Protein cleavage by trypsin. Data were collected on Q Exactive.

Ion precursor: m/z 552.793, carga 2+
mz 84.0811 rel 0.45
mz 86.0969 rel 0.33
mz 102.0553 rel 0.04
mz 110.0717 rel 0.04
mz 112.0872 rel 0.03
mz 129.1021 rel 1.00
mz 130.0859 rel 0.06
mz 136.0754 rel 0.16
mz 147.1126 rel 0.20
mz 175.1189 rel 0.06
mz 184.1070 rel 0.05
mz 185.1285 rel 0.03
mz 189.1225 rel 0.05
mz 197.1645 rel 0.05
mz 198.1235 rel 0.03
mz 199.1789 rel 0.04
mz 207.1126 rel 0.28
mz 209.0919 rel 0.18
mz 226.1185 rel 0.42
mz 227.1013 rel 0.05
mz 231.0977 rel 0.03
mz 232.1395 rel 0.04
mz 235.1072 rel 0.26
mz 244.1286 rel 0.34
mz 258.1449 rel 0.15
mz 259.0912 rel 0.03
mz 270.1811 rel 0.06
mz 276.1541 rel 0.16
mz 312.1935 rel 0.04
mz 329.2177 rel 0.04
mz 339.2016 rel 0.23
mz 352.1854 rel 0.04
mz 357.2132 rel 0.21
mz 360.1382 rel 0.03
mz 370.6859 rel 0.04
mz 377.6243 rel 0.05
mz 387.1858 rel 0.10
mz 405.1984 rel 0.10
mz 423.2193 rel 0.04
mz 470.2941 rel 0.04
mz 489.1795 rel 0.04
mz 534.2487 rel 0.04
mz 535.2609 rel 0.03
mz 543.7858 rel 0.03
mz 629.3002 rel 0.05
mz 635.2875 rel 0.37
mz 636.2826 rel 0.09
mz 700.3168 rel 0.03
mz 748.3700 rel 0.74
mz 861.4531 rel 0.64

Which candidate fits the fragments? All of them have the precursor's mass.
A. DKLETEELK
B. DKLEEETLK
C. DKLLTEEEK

C

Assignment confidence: 99%
Annotated peaks: 147.1126 is y1, 276.1541 is y2, 405.1984 is y3, 635.2875 is y5, 748.3700 is y6, 861.4531 is y7, 244.1286 is b2, 357.2132 is b3, 470.2941 is b4, 129.1021 is y1-H2O, 130.0859 is y1-NH3, 258.1449 is y2-H2O, 387.1858 is y3-H2O, 226.1185 is b2-H2O, 227.1013 is b2-NH3, 339.2016 is b3-H2O, 329.2177 is a3, 543.7858 is p-H2O²⁺, 231.0977 is int TE, 259.0912 is int EE, 360.1382 is int TEE, 489.1795 is int TEEE, 84.0811 is imm. K-NH3, 86.0969 is imm. L/I, 102.0553 is imm. E